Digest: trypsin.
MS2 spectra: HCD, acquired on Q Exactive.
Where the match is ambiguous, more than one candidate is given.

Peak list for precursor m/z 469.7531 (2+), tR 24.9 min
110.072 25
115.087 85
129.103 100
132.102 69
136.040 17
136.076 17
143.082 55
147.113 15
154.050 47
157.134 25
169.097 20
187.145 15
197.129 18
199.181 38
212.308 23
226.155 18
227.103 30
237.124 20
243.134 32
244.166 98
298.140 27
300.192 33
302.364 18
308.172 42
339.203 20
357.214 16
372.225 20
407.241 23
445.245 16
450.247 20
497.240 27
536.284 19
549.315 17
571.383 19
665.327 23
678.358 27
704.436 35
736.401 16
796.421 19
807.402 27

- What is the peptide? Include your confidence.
  AAGIHVEEL
Conf.: very strong, 99%

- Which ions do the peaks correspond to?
  a2: 115.087
y1: 132.102
b2: 143.082
int(GIH): 308.172
y2-H2O: 243.134
b7: 678.358
b8: 807.402
imm. H: 110.072
int(GIHV): 407.241
b5: 450.247
y7: 796.421
b6: 549.315